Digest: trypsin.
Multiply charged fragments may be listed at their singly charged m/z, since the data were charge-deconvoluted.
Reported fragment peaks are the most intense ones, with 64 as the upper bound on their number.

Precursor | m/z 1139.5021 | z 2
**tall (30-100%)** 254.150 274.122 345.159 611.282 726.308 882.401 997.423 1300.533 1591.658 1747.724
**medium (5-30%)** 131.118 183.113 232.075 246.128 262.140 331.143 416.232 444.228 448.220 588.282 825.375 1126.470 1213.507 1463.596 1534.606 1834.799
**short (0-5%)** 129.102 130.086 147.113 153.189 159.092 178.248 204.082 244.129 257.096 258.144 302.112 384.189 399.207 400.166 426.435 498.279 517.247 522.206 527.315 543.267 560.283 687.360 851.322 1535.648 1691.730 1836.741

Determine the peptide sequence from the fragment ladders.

Since the precursor at m/z 1139.5021 has charge 2+, its neutral mass is 2276.990 Da.

y series, read from the C-terminus, beginning at water plus a proton (19.018):
y1 147.113: +128.095 = K
y2 262.140: +115.027 = D
y3 448.220: +186.080 = W
y4 611.282: +163.062 = Y
y5 726.308: +115.026 = D
y6 825.375: +99.067 = V
y7 882.401: +57.026 = G
y8 997.423: +115.022 = maybe D
y9 1126.470: +129.047 = E
y10 1213.507: +87.037 = S
y11 1300.533: +87.026 = S
y12 1463.596: +163.063 = Y
y(n) 1591.658: +128.062 = a mass that would fit Q, or A + G
Intact peptide (MH+) less the final y ion: 686.34 = a gap (residues unknown)

The b ions, taken from the N-terminus, build up from a proton (1.007):
b2 274.122: +273.115 = a mass that would fit C(+57.02) + L/I, or S + W
b3 345.159: +71.037 = A
b4 444.228: +99.069 = V
b6 588.282: +144.054 = a mass that would fit G + S

Between the cleavages of b 588.282 and y 1591.658, by the precursor mass: 99.06 = V

Result: {273.115}AV{144.054}V{128.062}YSSE{115.022}GVDYWDK, incomplete where a mass is shown.

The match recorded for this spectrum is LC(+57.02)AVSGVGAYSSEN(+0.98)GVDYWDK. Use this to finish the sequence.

LC(+57.02) weighs 273.115, for the gap of 273.115.
SG weighs 144.053, for the gap of 144.054.
GA weighs 128.059, for the gap of 128.062.
N(+0.98) weighs 115.027, for the gap of 115.022.
Its calculated mass is 2276.990 Da, and the precursor gives 2276.990.

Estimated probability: 0.99
Explained peaks: [(129.102, "y1-H2O"), (130.086, "y1-NH3"), (147.113, "y1"), (159.092, "imm W"), (204.082, "C(+57.02)A-CO internal"), (232.075, "C(+57.02)A internal"), (244.129, "y2-H2O"), (246.128, "a2"), (258.144, "AVS internal"), (262.140, "y2"), (274.122, "b2"), (302.112, "WD internal"), (331.143, "C(+57.02)AV internal"), (345.159, "b3"), (416.232, "a4"), (444.228, "b4"), (448.220, "y3"), (560.283, "a6"), (588.282, "b6"), (611.282, "y4"), (726.308, "y5"), (825.375, "y6"), (882.401, "y7"), (997.423, "y8"), (1126.470, "y9"), (1213.507, "y10"), (1300.533, "y11"), (1463.596, "y12"), (1591.658, "y14")]